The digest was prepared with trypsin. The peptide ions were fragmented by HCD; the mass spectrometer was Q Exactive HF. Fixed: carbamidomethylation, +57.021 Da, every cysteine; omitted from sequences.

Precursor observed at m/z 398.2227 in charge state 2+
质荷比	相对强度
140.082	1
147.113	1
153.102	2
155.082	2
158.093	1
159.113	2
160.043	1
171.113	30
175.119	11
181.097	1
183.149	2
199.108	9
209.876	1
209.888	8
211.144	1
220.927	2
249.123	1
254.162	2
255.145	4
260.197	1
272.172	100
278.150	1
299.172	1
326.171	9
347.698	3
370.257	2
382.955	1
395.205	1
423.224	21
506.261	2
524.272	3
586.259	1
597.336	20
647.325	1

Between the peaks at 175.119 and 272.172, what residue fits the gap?
They sit 97.053 apart, and that matches proline (P) (residue mass 97.053).

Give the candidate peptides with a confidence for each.
  TPPLDPR, probability 0.95

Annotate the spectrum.
y1-NH3+	158.093
a2+	171.113
y1+	175.119
b2-H2O+	181.097
internal PL-CO	183.149
b2+	199.108
internal PL	211.144
y2-H2O+	254.162
y2-NH3+	255.145
y2+	272.172
b3-H2O+	278.150
y5++	299.172
internal PLD	326.171
y6++	347.698
internal PPLD	423.224
b5-H2O+	506.261
b5+	524.272
y5+	597.336

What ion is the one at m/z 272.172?
The ion observed at m/z 272.172 is y2+. It represents the last 2 residues (PR), charge 1+.

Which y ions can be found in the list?
y1, y2, y5 and y6.